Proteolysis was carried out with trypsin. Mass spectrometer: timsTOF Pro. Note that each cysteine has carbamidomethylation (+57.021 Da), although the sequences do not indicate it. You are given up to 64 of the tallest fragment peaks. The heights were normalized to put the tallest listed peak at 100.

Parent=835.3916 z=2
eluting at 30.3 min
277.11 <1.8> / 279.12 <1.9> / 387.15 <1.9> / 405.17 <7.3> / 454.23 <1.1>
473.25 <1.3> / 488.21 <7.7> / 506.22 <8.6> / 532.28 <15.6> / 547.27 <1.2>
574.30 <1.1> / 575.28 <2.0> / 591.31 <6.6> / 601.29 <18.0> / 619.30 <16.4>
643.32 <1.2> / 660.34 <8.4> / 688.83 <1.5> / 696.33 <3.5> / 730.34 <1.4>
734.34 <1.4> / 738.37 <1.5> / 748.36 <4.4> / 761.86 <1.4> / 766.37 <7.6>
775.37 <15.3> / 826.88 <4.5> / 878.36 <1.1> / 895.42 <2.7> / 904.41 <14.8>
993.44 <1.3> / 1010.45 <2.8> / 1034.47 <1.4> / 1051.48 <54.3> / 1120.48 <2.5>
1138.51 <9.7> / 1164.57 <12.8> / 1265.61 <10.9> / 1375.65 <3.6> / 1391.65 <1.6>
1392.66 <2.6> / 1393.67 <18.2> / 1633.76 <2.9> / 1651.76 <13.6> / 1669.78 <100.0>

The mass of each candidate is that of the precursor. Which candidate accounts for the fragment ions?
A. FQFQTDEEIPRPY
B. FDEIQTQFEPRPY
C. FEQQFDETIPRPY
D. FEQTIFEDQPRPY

D
Matched b and y fragment ions: 5 for A, 6 for B, 9 for C and 19 for D.

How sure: near certain
Fragment annotation:
ion	m/z
y4	532.28
y5	660.34
y6	775.37
y7	904.41
y8	1051.48
y9	1164.57
y10	1265.61
y11	1393.67
y12++	761.86
b2	277.11
b3	405.17
b4	506.22
b5	619.30
b6	766.37
b7	895.42
b8	1010.45
b9	1138.51
b11	1391.65
b11++	696.33
y5-NH3	643.32
y8-NH3	1034.47
y11-H2O	1375.65
y11-NH3++	688.83
b4-H2O	488.21
b5-H2O	601.29
b6-H2O	748.36
b9-H2O	1120.48
a5	591.31
a6	738.37
parent-NH3++	826.88
parent	1669.78